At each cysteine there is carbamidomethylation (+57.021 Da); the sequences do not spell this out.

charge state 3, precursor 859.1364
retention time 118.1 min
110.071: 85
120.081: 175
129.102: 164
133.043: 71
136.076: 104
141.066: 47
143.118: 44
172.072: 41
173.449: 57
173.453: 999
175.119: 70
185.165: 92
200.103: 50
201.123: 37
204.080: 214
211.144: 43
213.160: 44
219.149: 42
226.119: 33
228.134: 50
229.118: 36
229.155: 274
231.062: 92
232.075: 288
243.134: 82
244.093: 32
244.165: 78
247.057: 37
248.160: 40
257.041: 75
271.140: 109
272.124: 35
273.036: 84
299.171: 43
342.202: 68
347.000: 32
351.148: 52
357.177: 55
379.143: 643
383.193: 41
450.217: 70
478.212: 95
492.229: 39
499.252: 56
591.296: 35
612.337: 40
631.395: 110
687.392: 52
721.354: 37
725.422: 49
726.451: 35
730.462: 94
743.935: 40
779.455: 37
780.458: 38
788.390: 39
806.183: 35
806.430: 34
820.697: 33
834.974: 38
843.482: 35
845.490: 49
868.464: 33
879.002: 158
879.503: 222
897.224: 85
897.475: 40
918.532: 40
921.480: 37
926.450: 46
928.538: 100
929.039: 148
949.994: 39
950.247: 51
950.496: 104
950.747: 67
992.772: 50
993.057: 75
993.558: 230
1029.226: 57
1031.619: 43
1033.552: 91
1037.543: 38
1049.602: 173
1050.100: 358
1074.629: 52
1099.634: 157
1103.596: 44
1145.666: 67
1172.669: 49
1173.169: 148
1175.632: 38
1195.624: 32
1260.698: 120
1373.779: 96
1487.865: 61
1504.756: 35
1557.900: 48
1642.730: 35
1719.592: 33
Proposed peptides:
1. CAFVLEVAQAILDATKDVPLFVR (prob. 99%)
Mods: only the fixed ones; Elemental formula: C118H191N29O33S; Mass error: -0.2 ppm; Explained intensity: 45%; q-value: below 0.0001; Order not shown by the fragments: C1-A2, T15-K16, P19-V22
Peak assignments: immonium F (120.08); a1+ (133.04); y1+ (175.12); a2+ (204.08); b2+ (232.08); internal AQA (271.14); internal VAQ (299.17); internal VLE (342.20); a3+ (351.15); b3+ (379.14); a4+ (450.22); b4+ (478.21); b5+ (591.30); y5+ (631.40); y12++ (687.39); y6+ (730.46); y13++ (743.94); y14++ (779.46); y15-NH3++ (834.97); y15++ (843.48); y7+ (845.49); y16++ (879.00); y16++ 13C (879.50); y17++ (928.54); y17++ 13C (929.04); y18++ (993.06); y19++ (1049.60); y19++ 13C (1050.10); y9+ (1074.63); y10+ (1145.67); y21++ (1172.67); y11+ (1260.70); y12+ (1373.78); y14+ (1557.90)

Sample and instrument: Species listed for the study: Sulfurospirillum multivorans and Sulfurospirillum cavolei NBRC 109482. The sample: material: cells; extract: crude extract, short SDS gel cleanup. For digestion, trypsin was used. Fragmentation by HCD; spectra measured on Orbitrap Fusion.